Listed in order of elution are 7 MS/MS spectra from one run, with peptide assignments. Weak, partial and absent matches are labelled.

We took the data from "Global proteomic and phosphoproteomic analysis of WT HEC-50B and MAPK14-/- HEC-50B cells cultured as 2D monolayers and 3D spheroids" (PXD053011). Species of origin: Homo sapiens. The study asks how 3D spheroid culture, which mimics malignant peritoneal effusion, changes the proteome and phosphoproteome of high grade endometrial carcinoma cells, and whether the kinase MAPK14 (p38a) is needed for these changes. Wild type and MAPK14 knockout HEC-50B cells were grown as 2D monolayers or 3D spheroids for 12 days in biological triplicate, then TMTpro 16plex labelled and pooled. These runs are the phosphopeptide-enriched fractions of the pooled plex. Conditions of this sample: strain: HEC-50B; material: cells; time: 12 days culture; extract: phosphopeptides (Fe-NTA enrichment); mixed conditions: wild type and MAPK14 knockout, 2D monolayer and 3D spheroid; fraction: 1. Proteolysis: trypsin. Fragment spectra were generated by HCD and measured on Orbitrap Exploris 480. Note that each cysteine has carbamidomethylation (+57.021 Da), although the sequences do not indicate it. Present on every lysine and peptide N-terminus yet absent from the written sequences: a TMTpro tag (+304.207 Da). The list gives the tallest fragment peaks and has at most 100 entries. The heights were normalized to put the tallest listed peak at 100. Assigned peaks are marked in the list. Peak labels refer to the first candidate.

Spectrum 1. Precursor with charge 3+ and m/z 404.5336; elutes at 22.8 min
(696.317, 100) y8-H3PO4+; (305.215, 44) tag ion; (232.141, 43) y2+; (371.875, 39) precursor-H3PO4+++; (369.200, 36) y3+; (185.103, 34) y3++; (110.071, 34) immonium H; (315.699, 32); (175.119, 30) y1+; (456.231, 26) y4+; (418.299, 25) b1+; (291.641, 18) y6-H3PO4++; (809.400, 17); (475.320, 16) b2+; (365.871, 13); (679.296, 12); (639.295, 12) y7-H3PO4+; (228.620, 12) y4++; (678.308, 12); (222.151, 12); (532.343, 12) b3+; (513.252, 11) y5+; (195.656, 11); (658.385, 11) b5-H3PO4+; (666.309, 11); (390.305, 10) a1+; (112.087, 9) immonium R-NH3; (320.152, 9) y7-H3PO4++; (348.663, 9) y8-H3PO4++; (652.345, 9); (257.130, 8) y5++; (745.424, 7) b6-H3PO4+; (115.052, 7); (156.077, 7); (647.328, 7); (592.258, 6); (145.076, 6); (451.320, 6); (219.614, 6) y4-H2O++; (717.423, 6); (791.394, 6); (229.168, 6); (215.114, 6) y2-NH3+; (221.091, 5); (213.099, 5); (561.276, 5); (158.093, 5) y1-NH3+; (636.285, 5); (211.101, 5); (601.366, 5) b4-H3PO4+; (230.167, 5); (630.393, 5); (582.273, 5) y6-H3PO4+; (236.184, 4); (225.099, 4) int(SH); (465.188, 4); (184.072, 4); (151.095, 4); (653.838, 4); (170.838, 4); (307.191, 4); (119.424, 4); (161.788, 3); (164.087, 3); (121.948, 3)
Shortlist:
1. LGGS[Phospho]GSHGR, probability 0.99

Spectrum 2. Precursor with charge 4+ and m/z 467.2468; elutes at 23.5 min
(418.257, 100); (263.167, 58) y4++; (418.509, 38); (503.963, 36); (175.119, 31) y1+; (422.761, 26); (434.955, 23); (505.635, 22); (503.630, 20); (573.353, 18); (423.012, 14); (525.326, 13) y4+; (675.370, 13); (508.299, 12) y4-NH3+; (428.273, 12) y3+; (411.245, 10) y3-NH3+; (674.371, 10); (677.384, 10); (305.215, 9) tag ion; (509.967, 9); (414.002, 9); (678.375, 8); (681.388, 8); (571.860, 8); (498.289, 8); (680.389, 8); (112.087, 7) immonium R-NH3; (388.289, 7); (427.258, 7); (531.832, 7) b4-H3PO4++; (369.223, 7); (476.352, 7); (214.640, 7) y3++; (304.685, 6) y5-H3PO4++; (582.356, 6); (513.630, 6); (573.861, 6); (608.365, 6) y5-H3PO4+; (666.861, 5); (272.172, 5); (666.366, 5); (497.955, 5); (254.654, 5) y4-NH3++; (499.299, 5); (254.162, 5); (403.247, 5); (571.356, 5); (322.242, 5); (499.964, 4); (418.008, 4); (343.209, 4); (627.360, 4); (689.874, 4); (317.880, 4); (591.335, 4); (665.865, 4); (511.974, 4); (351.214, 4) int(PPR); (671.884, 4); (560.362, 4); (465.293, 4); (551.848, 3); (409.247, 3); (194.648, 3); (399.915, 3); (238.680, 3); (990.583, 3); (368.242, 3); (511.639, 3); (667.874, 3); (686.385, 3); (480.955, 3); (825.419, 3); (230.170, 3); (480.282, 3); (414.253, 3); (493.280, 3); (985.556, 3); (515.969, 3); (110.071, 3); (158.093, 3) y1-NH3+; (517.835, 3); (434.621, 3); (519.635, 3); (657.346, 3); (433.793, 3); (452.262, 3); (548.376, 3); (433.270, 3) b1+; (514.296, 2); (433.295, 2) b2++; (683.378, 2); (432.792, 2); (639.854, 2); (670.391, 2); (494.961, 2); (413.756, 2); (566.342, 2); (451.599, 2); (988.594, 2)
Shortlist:
1. QKS[Phospho]QT[Phospho]PPRR, probability 0.99

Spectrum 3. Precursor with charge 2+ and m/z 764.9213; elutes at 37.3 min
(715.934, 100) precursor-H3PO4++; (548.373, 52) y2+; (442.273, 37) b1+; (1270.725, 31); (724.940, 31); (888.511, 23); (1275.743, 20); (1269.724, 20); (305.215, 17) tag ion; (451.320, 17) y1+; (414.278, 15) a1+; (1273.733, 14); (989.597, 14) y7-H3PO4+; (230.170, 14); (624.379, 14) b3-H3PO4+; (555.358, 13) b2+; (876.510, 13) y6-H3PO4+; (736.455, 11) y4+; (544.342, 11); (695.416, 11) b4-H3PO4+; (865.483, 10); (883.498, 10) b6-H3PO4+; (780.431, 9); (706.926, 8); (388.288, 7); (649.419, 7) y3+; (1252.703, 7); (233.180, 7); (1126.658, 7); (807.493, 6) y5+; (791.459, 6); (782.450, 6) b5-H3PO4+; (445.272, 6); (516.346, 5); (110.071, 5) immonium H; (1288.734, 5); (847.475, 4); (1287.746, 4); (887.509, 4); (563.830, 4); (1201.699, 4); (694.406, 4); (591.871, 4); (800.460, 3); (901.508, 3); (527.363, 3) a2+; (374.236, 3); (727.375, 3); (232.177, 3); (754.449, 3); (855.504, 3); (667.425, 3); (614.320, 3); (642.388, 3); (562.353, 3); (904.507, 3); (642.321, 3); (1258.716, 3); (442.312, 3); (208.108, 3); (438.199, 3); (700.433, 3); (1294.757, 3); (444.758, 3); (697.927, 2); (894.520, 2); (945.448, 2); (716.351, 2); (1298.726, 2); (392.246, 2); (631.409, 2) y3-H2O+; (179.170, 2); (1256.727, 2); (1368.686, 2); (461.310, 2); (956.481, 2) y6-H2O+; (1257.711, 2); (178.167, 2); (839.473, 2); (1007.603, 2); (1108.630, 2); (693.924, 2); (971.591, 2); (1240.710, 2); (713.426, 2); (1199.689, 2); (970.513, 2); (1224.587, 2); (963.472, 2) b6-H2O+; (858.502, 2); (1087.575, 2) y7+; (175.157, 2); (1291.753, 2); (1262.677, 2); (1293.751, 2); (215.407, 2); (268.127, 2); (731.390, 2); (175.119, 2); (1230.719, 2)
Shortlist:
1. HLS[Phospho]ASTPK, probability 0.75
2. HLSAS[Phospho]TPK, probability 0.15
3. HLSAST[Phospho]PK, probability 0.05
Localization is not certain.

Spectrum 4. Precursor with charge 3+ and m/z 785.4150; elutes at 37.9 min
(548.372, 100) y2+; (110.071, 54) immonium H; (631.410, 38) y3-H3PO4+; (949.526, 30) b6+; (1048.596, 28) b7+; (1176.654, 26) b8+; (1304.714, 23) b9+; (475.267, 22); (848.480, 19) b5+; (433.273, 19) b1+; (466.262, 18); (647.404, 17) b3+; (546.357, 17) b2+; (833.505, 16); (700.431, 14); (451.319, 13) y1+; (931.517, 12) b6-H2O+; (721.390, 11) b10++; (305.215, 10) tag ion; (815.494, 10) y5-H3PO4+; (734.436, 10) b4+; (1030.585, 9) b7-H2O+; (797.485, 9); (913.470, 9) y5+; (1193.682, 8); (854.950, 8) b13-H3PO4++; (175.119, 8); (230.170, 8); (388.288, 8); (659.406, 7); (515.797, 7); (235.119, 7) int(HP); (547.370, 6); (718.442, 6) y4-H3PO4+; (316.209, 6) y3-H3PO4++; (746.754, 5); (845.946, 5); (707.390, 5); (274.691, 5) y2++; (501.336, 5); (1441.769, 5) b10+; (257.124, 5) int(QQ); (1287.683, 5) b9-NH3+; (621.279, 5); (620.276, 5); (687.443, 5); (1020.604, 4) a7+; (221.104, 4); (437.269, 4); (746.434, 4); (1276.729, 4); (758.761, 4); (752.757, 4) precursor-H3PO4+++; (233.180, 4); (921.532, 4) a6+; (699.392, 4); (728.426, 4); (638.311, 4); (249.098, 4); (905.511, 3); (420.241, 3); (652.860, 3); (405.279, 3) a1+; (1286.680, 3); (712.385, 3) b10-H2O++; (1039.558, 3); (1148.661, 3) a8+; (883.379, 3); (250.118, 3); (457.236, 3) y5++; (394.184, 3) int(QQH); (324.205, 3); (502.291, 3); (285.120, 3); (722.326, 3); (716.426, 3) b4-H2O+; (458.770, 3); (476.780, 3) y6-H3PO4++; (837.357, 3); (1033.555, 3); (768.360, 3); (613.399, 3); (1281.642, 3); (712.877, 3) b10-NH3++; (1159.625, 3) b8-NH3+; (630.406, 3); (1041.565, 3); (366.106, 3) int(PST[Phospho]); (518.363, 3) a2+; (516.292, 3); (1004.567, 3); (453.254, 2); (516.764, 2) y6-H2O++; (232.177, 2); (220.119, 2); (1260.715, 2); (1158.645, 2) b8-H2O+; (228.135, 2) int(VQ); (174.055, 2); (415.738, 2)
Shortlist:
1. QLTSNTVQQHPST[Phospho]PK, probability 0.98

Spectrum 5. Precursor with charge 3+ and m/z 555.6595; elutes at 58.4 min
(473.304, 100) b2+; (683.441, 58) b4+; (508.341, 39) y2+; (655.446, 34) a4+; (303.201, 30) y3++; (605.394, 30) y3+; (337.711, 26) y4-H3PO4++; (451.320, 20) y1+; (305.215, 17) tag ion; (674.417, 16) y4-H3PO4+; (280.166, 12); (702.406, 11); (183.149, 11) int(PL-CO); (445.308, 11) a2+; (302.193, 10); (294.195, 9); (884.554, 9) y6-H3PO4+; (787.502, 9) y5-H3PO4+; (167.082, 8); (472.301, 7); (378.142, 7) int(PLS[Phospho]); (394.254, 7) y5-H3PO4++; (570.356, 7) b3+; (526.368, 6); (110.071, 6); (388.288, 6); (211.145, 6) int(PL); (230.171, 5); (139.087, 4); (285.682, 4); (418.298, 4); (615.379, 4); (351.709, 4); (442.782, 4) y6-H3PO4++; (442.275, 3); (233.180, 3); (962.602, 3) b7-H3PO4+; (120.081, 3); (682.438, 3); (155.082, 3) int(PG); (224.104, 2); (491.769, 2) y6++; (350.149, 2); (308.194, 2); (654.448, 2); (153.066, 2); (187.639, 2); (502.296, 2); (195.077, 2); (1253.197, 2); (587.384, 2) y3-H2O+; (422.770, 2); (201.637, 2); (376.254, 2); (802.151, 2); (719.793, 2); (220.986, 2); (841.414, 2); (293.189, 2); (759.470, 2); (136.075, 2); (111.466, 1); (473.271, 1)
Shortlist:
1. PAPLPLS[Phospho]PGK, probability 0.90

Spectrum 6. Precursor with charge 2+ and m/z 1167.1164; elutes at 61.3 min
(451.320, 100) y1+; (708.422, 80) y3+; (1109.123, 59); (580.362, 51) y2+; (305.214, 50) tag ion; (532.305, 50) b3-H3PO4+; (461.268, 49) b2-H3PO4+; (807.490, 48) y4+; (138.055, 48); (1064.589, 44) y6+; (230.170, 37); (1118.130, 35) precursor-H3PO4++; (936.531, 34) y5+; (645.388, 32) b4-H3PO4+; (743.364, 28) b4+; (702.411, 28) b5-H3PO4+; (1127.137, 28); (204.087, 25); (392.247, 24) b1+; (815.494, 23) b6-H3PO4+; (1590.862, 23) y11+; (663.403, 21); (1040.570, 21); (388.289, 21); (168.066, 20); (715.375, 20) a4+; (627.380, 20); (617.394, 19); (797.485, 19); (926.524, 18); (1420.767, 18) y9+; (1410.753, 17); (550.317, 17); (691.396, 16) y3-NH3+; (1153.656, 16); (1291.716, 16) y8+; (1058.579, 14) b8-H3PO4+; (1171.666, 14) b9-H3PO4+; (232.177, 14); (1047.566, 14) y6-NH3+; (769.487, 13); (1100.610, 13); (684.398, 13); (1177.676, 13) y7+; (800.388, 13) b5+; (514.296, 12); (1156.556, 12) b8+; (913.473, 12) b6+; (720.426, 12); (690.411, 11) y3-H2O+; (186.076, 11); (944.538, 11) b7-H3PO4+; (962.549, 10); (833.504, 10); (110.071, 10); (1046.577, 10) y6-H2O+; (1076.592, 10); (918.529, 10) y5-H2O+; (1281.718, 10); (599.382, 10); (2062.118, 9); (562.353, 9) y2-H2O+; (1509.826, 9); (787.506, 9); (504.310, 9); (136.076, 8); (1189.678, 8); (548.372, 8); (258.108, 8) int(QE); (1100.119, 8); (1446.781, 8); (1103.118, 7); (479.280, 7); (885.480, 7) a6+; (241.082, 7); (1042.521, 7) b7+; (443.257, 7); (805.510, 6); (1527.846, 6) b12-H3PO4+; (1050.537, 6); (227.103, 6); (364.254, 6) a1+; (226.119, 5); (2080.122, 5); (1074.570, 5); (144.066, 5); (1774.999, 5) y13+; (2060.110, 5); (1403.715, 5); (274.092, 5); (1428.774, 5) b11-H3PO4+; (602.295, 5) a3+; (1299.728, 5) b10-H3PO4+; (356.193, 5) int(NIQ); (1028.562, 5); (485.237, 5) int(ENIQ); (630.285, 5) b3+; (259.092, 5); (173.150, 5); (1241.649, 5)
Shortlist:
1. SS[Phospho]AIGIENIQEVQEK, probability 0.99

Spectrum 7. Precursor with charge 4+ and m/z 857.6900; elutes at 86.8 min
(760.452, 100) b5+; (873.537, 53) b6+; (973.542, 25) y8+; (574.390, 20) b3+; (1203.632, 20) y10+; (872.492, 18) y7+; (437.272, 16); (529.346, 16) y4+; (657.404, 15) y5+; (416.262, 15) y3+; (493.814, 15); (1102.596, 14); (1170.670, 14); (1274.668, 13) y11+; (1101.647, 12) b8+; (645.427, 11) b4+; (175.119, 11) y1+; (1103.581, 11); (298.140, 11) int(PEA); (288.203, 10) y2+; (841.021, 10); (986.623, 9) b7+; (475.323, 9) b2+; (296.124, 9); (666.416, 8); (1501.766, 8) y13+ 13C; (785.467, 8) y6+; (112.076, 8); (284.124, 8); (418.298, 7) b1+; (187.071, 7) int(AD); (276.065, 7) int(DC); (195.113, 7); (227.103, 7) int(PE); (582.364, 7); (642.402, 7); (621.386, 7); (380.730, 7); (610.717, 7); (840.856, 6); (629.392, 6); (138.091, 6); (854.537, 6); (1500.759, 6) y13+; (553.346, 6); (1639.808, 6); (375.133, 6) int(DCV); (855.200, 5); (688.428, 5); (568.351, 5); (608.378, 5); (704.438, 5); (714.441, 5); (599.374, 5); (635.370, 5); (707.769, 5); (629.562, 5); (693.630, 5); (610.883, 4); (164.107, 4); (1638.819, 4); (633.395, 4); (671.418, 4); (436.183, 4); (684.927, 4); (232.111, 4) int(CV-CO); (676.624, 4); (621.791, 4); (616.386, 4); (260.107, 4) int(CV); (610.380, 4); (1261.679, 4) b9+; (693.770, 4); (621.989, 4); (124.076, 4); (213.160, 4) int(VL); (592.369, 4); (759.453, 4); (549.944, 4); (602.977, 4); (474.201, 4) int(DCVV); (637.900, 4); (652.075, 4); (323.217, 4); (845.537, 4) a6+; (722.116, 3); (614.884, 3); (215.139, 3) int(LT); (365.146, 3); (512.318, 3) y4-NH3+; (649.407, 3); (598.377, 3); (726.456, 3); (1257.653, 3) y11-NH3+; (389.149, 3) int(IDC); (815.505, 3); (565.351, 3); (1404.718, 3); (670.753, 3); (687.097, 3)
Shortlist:
1. LGVADIIDCVVLTSS[Phospho]PEATETSQQLQLR, probability 0.65
2. LGVADIIDCVVLTS[Phospho]SPEATETSQQLQLR, probability 0.20
3. LGVADIIDCVVLT[Phospho]SSPEATETSQQLQLR, probability 0.10
Localization is not certain.